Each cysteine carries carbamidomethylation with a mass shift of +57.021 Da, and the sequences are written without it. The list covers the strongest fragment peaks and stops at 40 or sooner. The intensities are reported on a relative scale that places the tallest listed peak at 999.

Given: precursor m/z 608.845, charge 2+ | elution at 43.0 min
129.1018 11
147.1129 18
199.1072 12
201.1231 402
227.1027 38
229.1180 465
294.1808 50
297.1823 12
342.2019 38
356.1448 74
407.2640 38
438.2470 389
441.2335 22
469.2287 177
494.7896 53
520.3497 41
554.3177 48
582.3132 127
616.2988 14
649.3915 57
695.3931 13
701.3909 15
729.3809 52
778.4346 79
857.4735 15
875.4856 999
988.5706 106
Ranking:
* DLLPEELIFK, 0.99
Modified residues: none
Molecular formula: C58H93N11O17
Intensity explained: 96%
Protein match: Glutamate decarboxylase (gadB, A0A0D8FW59)
Residues: 296-305
Neutral mass: 1215.675 Da
Assignments: 129.1018 -> y1-H2O, 147.1129 -> y1, 199.1072 -> internal-PE-CO, 201.1231 -> a2, 227.1027 -> internal-PE, 229.1180 -> b2, 294.1808 -> y2, 342.2019 -> b3, 356.1448 -> internal-PEE, 407.2640 -> y3, 438.2470 -> y7^2, 469.2287 -> internal-LPEE, 494.7896 -> y8^2, 520.3497 -> y4, 582.3132 -> internal-PEELI, 649.3915 -> y5, 729.3809 -> internal-PEELIF, 778.4346 -> y6, 857.4735 -> y7-H2O, 875.4856 -> y7, 988.5706 -> y8

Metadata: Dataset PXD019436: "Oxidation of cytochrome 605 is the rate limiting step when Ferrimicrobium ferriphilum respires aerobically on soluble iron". In terms of species, the sample is from Ferrimicrobium acidiphilum DSM 19497. The protease here was trypsin. Setup: Orbitrap Fusion, HCD.